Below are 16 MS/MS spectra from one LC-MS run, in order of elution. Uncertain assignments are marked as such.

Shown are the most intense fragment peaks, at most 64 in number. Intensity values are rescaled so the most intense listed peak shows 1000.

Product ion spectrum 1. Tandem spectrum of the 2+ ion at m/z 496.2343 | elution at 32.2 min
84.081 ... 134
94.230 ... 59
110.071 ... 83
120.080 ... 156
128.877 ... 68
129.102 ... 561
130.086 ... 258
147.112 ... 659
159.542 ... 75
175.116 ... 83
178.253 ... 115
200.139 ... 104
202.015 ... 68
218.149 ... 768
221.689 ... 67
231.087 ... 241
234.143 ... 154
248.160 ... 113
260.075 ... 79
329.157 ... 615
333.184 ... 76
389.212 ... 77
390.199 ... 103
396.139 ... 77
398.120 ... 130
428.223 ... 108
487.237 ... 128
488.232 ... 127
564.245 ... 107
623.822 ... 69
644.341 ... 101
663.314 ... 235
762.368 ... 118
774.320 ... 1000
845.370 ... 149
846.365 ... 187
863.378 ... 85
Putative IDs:
1. RGN[+0.9840]VC[+71.0371]GDAK (0.85)
Fragment matches: {"b7": 774.320, "y2": 218.149, "y1": 147.112, "b3": 329.157, "y1-18": 129.102, "y1-17": 130.086, "y6": 663.314, "immonium K-17": 84.081, "b4": 428.223, "y5": 564.245, "y2-18": 200.139, "y4": 390.199}

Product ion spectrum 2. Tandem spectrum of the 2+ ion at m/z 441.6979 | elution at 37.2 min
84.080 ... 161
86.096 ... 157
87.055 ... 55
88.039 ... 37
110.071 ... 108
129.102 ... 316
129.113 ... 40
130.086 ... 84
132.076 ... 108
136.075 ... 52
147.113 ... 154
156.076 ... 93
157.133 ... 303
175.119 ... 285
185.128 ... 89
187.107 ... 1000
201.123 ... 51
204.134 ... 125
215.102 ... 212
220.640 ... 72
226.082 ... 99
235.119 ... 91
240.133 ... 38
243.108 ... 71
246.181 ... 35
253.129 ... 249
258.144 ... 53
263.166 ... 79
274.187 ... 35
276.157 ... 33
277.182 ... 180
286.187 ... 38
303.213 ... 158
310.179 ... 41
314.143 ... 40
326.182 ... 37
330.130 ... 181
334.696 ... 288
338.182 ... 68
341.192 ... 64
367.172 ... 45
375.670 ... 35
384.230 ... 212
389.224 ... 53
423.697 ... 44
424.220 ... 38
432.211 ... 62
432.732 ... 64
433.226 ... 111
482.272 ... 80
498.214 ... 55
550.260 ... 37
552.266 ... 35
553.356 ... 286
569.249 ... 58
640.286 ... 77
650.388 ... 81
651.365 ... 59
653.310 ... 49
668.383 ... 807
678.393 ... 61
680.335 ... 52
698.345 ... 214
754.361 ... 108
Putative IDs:
1. NQAAMNPH (0.90)
Theoretical neutral mass: 881.3814 Da
Backbone bonds with an ion: 6 of 7
Order not shown by the fragments: N1-Q2
Fragment matches: {"y2": 253.129, "immonium H": 110.071, "b2-17": 226.082, "y1": 156.076, "y2-18": 235.119, "y6": 640.286, "b2": 243.108, "y5": 569.249, "y4": 498.214, "a1": 87.055, "y3": 367.172, "b3": 314.143}

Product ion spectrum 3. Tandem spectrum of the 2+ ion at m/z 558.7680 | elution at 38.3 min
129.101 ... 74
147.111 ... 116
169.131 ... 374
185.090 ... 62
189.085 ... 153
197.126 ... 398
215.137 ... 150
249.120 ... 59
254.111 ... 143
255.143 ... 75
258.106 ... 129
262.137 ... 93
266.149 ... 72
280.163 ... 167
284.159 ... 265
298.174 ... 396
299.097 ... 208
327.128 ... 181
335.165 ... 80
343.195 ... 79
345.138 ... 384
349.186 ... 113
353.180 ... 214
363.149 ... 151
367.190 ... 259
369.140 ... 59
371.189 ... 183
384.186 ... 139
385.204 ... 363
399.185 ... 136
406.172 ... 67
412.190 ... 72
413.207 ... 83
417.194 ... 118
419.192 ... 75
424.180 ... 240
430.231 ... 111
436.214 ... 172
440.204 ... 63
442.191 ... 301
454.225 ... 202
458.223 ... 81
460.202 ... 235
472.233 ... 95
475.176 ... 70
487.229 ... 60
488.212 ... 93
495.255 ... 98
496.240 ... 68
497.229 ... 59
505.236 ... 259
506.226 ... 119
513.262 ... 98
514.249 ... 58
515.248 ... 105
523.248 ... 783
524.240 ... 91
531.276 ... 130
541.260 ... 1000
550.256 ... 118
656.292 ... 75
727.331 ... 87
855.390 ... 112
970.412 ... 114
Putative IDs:
1. [Acetyl]-RVDEGGAQDK (0.30)
Fragment matches: {"y1": 147.111, "b9": 970.412, "b8": 855.390, "y2": 262.137, "b4-18": 524.240, "b7": 727.331, "b3": 413.207, "b8-18^2": 419.192, "b6": 656.292, "y1-18": 129.101}

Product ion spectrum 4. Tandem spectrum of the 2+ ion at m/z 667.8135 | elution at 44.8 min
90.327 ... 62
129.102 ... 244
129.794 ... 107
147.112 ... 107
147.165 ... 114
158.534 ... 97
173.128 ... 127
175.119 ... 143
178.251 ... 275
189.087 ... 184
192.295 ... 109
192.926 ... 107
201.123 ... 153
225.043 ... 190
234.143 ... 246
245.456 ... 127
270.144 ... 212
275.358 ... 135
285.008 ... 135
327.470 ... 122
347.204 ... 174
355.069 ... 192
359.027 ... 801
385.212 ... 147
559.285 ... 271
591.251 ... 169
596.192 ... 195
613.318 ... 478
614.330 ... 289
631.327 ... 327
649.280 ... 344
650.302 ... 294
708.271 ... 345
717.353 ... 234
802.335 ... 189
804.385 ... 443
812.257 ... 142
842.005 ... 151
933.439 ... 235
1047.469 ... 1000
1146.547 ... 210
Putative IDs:
1. STVGGESGTPDTAR (0.99)
Theoretical neutral mass: 1333.6110 Da
Backbone bonds with an ion: 8 of 13
Order not shown by the fragments: S1-T2, G8-T9, P10-D11, T12-A13
Fragment matches: {"y11": 1047.469, "y8": 804.385, "y5": 559.285, "y9": 933.439, "y7": 717.353, "b3-18": 270.144, "y12": 1146.547, "b2": 189.087, "y3": 347.204, "y1": 175.119}

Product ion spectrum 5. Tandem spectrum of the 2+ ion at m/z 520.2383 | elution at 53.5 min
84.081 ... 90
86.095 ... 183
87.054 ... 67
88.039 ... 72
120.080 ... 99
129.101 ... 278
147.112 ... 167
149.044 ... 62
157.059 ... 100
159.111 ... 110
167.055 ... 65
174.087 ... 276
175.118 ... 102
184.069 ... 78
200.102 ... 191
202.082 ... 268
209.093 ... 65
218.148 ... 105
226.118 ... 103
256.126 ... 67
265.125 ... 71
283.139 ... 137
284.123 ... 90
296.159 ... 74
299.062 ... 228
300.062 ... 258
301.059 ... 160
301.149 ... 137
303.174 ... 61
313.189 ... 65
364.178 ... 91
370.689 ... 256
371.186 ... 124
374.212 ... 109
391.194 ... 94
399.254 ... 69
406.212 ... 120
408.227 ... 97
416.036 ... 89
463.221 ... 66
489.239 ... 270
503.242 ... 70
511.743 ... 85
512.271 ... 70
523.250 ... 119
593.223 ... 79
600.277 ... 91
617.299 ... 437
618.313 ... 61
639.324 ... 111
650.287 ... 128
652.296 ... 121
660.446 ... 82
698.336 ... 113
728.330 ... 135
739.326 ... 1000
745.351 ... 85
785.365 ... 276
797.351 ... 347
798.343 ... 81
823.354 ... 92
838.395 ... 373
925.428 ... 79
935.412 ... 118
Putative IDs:
1. NSVSEN[Deamidated]NFK (0.95)
Theoretical neutral mass: 1038.4618 Da
Backbone bonds with an ion: 7 of 8
Order not shown by the fragments: N7-F8
Fragment matches: {"y6": 739.326, "y7": 838.395, "y1-18": 129.101, "a2": 174.087, "b2": 202.082, "y1": 147.112, "b3-18": 283.139, "b3": 301.149, "y5": 652.296, "y4": 523.250, "immonium F": 120.080, "y3": 408.227, "y3-17": 391.194, "b3-17": 284.123, "immonium K-17": 84.081, "y8": 925.428, "b2-18": 184.069, "a1": 87.054, "y8^2": 463.221}

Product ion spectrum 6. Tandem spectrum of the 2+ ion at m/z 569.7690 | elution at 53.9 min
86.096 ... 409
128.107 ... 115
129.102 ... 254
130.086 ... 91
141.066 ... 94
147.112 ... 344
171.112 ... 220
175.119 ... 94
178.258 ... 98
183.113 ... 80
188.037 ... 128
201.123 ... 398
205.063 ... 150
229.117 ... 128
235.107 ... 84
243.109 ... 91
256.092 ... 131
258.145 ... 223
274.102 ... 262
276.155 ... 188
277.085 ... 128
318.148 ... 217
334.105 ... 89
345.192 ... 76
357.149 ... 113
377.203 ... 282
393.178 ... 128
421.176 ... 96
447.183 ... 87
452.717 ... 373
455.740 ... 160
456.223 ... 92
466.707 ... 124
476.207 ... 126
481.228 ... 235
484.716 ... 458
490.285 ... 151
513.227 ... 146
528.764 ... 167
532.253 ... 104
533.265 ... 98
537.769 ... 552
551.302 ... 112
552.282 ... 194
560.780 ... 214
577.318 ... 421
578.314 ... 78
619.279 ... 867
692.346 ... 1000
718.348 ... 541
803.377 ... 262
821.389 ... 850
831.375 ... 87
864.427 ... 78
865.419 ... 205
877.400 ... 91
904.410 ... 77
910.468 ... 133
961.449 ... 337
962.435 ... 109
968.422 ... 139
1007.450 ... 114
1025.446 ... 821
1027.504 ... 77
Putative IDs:
1. LGM[Oxidation]EN[Deamidated]SLTEK (0.99)
Theoretical neutral mass: 1137.5224 Da
Backbone bonds with an ion: 9 of 9
Order not shown by the fragments: none
Fragment matches: {"y6": 692.346, "y7": 821.389, "y9": 1025.446, "precursor-64^2": 537.769, "y8^2": 484.716, "y5": 577.318, "immonium L/I": 86.096, "int SL": 201.123, "y8-64^2": 452.717, "y1": 147.112, "y9-64": 961.449, "y3": 377.203, "y7-18": 803.377, "y1-18": 129.102, "y9-64^2": 481.228, "y2-18": 258.145, "b2": 171.112, "b3": 318.148, "y2": 276.155, "y4": 490.285, "int GM[Oxidation]": 205.063, "y9^2": 513.227, "y8": 968.422, "int M[Oxidation]E": 277.085, "y8-17^2": 476.207, "y1-17": 130.086, "int GM[Oxidation]E": 334.105, "int SL-18": 183.113}

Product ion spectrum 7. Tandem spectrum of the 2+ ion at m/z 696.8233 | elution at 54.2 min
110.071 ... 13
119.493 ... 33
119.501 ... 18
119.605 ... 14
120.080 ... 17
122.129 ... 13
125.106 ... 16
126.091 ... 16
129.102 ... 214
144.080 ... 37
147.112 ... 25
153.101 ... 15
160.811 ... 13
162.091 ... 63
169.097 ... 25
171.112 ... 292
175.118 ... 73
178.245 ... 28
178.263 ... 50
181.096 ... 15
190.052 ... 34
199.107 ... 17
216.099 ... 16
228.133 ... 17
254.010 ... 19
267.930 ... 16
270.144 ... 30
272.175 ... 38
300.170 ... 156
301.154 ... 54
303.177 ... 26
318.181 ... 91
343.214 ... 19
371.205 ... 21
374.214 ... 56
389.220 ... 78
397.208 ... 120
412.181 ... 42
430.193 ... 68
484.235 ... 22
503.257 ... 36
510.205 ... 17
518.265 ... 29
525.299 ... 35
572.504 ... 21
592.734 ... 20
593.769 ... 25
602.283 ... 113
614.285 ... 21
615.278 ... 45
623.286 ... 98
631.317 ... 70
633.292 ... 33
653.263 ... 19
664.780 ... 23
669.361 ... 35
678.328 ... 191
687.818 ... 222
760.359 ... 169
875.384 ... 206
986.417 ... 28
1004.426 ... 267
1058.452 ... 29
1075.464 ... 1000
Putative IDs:
1. [Acetyl]-FKAEDEQEAQR (0.85)
Theoretical neutral mass: 1391.6317 Da
Backbone bonds with an ion: 10 of 10
Order not shown by the fragments: none
Fragment matches: {"y9": 1075.464, "y8": 1004.426, "precursor-18^2": 687.818, "y7": 875.384, "y6": 760.359, "b2-18": 300.170, "y10^2": 602.283, "b2": 318.181, "b3": 389.220, "y1": 175.118, "y5": 631.317, "a1": 162.091, "y3": 374.214, "b2-17": 301.154, "b5-18": 615.278, "y4": 503.257, "b5": 633.292, "b4": 518.265, "y8-18": 986.417, "y2": 303.177, "y10-17^2": 593.769, "y5-17": 614.285, "b3-18": 371.205, "immonium F": 120.080}

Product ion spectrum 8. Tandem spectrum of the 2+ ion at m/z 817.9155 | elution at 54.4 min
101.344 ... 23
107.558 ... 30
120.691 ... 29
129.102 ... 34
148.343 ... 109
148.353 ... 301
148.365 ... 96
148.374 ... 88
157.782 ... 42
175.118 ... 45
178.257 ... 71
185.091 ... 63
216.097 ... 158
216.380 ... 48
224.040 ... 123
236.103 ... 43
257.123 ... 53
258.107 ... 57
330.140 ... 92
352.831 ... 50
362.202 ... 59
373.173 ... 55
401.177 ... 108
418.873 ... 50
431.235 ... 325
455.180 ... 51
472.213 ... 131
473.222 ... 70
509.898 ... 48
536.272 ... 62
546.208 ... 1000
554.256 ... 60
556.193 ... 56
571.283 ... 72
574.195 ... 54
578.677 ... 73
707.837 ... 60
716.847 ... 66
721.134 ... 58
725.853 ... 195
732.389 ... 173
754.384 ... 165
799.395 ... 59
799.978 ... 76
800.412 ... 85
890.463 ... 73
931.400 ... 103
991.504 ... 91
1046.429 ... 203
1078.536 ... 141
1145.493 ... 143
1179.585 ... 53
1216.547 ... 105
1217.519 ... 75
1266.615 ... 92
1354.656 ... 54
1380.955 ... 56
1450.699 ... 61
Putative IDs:
1. ALPSSTSTSAPVSSTNK (0.99)
Theoretical neutral mass: 1633.8159 Da
Backbone bonds with an ion: 9 of 16
Order not shown by the fragments: A1-L2, P3-S4, S9-A10, P11-V12, T15-K17
Fragment matches: {"y15^2": 725.853, "y7": 732.389, "y11": 1078.536, "y13": 1266.615, "y10": 991.504, "y9": 890.463, "y15-18^2": 716.847, "y5": 536.272, "y15": 1450.699, "y3": 362.202, "y12": 1179.585, "y1-18": 129.102}

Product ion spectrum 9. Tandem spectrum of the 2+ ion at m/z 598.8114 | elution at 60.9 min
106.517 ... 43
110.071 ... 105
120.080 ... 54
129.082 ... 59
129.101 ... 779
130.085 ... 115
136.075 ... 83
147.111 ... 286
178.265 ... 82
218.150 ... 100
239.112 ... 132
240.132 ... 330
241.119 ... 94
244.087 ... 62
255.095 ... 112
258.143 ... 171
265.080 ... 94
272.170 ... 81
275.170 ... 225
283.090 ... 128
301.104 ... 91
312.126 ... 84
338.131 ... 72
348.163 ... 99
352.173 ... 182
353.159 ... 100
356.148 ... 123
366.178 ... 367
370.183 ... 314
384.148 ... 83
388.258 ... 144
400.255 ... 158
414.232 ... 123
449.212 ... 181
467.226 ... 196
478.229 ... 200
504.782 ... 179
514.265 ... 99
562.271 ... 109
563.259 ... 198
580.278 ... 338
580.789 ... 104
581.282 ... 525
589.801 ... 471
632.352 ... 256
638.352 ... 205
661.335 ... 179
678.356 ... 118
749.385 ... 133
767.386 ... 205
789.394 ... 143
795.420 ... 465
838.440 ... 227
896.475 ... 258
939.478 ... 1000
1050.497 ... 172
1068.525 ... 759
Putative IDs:
1. KETAESYLGAK (0.99)
Theoretical neutral mass: 1195.6085 Da
Backbone bonds with an ion: 9 of 10
Order not shown by the fragments: S6-Y7
Fragment matches: {"y9": 939.478, "y1-18": 129.101, "y10": 1068.525, "precursor-18^2": 589.801, "b2-18": 240.132, "y1": 147.111, "y8": 838.440, "y3": 275.170, "y7": 767.386, "y6": 638.352, "b10": 1050.497, "b2": 258.143, "y4": 388.258, "y7-18": 749.385, "y1-17": 130.085, "y2": 218.150, "b2-17": 241.119, "immonium Y": 136.075}

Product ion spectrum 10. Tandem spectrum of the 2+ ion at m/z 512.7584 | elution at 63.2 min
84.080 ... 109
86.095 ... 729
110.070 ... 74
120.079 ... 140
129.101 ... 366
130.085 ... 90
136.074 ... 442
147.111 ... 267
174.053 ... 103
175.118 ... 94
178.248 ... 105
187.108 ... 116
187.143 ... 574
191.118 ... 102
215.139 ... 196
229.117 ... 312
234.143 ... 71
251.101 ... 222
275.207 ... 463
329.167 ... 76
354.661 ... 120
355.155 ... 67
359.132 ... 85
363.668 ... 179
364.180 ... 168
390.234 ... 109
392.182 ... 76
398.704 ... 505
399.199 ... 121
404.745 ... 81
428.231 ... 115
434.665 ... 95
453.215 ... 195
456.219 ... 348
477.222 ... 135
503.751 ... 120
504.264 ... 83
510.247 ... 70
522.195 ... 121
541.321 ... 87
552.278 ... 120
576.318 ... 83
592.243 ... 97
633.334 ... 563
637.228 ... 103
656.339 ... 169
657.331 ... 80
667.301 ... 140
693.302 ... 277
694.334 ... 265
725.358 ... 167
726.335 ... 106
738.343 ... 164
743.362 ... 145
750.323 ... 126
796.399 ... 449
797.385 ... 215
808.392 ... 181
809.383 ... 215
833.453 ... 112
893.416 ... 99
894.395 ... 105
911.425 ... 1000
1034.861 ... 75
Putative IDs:
1. LN[Deamidated]YGWDKK (0.99)
Theoretical neutral mass: 1023.5025 Da
Backbone bonds with an ion: 7 of 7
Order not shown by the fragments: none
Fragment matches: {"y7": 911.425, "immonium L/I": 86.095, "y5": 633.334, "y6^2": 398.704, "y2": 275.207, "y6": 796.399, "immonium Y": 136.074, "y1-18": 129.101, "y7^2": 456.219, "b2": 229.117, "y1": 147.111, "a3": 364.180, "b6": 750.323, "int N[Deamidated]YGW": 522.195, "precursor-18^2": 503.751, "immonium K-17": 84.080, "y3": 390.234, "y7-17": 894.395, "y7-18": 893.416, "y1-17": 130.085, "int GWD": 359.132, "y4": 576.318, "b3": 392.182}

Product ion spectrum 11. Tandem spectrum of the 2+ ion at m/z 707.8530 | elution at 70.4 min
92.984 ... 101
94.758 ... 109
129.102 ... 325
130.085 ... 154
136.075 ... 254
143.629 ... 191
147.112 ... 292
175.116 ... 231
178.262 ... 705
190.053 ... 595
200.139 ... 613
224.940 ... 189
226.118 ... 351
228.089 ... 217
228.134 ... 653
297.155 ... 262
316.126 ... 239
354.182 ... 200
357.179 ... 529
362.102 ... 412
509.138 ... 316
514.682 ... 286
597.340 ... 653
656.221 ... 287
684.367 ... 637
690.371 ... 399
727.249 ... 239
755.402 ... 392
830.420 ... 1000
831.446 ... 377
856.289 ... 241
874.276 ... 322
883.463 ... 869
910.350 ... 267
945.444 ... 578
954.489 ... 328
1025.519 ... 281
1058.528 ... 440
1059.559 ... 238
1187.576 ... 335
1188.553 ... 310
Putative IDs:
1. NLEIDPNAQC[+71.0371]VK (0.90)
Fragment matches: {"y7": 830.420, "b2": 228.134, "a2": 200.139, "y8": 945.444, "b3": 357.179, "y9": 1058.528, "y10": 1187.576, "y1-18": 129.102, "y1": 147.112, "y1-17": 130.085}

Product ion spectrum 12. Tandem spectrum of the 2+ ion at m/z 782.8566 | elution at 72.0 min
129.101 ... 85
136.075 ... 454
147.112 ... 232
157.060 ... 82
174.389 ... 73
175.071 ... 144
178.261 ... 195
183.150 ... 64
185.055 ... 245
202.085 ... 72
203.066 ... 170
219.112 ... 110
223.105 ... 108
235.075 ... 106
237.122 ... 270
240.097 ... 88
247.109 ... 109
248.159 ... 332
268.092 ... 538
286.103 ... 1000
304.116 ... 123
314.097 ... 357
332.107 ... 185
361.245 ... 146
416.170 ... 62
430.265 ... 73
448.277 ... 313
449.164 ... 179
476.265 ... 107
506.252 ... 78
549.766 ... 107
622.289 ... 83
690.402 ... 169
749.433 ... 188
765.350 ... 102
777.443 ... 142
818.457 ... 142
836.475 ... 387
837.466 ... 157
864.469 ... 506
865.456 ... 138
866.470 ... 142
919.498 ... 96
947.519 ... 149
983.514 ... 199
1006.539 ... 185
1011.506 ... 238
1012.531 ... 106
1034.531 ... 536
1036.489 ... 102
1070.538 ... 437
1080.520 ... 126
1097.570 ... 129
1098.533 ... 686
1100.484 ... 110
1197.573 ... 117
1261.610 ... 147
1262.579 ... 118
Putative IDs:
1. DSTYSM[Oxidation]SST[Formyl]LSLTK (0.55)
2. DSTYSM[Oxidation]S[Formyl]STLSLTK (0.10)
3. DSTYSM[Oxidation]SS[Formyl]TLSLTK (0.10)
4. DSTYS[Formyl]M[Oxidation]SSTLSLTK (0.05)
The peaks do not settle the modification site.
Fragment matches under the best match: {"b3-18": 286.103, "y10": 1098.533, "y10-64": 1034.531, "y8": 864.469, "immonium Y": 136.075, "y2": 248.159, "y4": 448.277, "b2-18": 185.055, "y9": 1011.506, "y1": 147.112, "b4-18": 449.164, "b2": 203.066, "y6": 690.402, "y11": 1261.610, "y3": 361.245, "a2": 175.071, "y7": 777.443, "y10-18": 1080.520, "b3": 304.116, "y10^2": 549.766, "int SM[Oxidation]": 235.075, "y1-18": 129.101, "y11-18^2": 622.289, "y9^2": 506.252, "y4-18": 430.265}

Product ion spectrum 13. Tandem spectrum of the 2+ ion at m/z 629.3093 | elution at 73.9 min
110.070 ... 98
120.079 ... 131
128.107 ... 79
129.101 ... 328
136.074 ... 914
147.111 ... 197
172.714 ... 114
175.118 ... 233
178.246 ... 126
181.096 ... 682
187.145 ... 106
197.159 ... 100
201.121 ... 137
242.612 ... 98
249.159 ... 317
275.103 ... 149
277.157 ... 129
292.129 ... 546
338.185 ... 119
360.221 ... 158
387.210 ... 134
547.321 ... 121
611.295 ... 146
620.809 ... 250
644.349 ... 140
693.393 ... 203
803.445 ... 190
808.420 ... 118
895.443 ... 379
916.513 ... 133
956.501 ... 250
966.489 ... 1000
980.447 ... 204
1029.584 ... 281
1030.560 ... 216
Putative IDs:
1. YQASDFSVNVK (0.99)
Theoretical neutral mass: 1256.6037 Da
Backbone bonds with an ion: 5 of 10
Order not shown by the fragments: Y1-Q2, A3-S4, F6-V8, N9-V10
Fragment matches: {"y9": 966.489, "immonium Y": 136.074, "b2": 292.129, "y1-18": 129.101, "y6": 693.393, "y1": 147.111, "y3": 360.221, "b2-17": 275.103, "immonium F": 120.079, "y7": 808.420}

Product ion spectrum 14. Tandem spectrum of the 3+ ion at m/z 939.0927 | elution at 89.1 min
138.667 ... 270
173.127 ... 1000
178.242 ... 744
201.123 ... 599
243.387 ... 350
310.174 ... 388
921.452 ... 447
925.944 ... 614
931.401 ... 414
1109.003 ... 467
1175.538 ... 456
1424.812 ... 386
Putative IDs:
1. ISDSEKYEHSEC[+71.0371]LM[+15.9949]YKNDIMYK isolated at M+2 (0.15)
2. ISDSEKYEHSEC[+71.0371]LMYKNDIM[+15.9949]YK isolated at M+2 (0.10)
The peaks do not settle the modification site.
Fragment matches under the best match: {"a2": 173.127, "b2": 201.123, "y14^2": 931.401, "y2": 310.174}

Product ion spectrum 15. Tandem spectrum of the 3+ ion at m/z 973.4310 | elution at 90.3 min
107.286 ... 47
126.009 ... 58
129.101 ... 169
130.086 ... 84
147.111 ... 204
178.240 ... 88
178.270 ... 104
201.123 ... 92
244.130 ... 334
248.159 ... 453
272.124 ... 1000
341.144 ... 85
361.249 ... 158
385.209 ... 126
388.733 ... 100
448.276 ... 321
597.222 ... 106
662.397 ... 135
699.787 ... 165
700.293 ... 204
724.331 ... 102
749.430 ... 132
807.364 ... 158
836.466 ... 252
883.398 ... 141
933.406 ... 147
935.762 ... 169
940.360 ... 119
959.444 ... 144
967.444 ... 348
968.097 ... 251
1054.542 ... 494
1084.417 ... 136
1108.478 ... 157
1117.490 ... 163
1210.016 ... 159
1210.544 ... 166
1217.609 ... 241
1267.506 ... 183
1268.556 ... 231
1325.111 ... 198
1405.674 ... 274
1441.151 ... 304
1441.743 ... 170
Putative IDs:
1. DGVLDSVTDQDSKDSTYSMSSTLSLTK, carrying a calcium ion in place of two protons (+37.947 Da) at an undetermined site (0.90)
Fragment matches: {"b3": 272.124, "y10": 1054.542, "y2": 248.159, "precursor-18^3": 967.444, "a3": 244.130, "y4": 448.276, "y13": 1405.674, "y8": 836.466, "y11": 1217.609, "y1": 147.111, "b13^2 isotope": 700.293, "y1-18": 129.101, "b13^2": 699.787, "y22^2": 1210.016, "y3": 361.249, "y20-17^2": 1108.478, "y6": 662.397, "y7": 749.430, "b4": 385.209, "b9": 940.360, "int VT": 201.123, "y1-17": 130.086}

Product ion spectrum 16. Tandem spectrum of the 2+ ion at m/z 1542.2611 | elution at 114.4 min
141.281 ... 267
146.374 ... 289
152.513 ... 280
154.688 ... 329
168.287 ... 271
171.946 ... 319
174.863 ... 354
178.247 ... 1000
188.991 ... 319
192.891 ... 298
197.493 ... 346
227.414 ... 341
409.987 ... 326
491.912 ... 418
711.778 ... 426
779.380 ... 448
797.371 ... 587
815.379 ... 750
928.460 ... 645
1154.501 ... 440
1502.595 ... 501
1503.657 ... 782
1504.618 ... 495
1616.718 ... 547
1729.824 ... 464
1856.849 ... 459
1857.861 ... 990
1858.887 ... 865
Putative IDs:
1. QAVESADLILSVGALLSDFN[Deamidated]TGSFSYSYK (0.45)
Fragment matches: {"y17": 1857.861, "y13": 1503.657, "b8-17": 797.371, "y14": 1616.718, "y15": 1729.824, "y10": 1154.501}

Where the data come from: Sample conditions: organism: Saccharomyces cerevisiae. The proteins underwent trypsin digestion. Fragmentation | HCD.